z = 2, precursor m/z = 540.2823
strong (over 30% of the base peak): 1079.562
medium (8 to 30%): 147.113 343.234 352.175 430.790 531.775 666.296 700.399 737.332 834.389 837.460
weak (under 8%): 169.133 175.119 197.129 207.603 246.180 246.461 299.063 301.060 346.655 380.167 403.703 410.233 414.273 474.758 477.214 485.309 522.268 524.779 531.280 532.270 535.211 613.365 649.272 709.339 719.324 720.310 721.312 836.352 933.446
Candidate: GGQHSQAAPVK
Conf.: confident, 99%
Other possibilities: -
Modifications: none | Chemical formula: C45H74N16O15 | Calculated mass: 1078.5520 Da | Cleavages seen: 8 of 10 | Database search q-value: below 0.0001 | Measured neutral mass: 1078.550 Da | Residues the ladder does not order: G1-Q3
Ions assigned: 147.113 -> y1; 246.180 -> y2; 343.234 -> y3; 414.273 -> y4; 485.309 -> y5; 613.365 -> y6; 700.399 -> y7; 837.460 -> y8; 380.167 -> b4; 666.296 -> b7; 737.332 -> b8; 834.389 -> b9; 933.446 -> b10; 410.233 -> y8-H2O++; 649.272 -> b7-NH3; 719.324 -> b8-H2O; 720.310 -> b8-NH3; 352.175 -> a4; 709.339 -> a8; 531.280 -> p-H2O++; 531.775 -> p-NH3++; 1079.562 -> p; 169.133 -> PV-CO internal; 197.129 -> PV internal

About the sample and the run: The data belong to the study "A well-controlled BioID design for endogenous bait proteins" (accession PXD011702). Sample organism: Homo sapiens. The study develops a BioID proximity-labelling design for endogenous p53 in which a T2A-BirA* module is knocked into the TP53 locus and a base editor converts T2A cleavage into a p53-BirA* fusion, giving isogenic control and bait populations. Endogenous-design samples are compared with forced overexpression of p53-BirA* and parental controls by label-free quantification after doxorubicin treatment, in biological triplicate. Conditions of this sample: strain: HCT116; material: cells; treatment: doxorubicin and biotin; dose: doxorubicin 1 µM; biotin 50 µM; time: 24 h; medium: McCoy's 5A with dialyzed FBS; extract: streptavidin enrichment of biotinylated proteins. Digestion: trypsin. Acquired on Q Exactive. Fragment m/z values are singly charged equivalents where a charge could be assigned, and as recorded otherwise.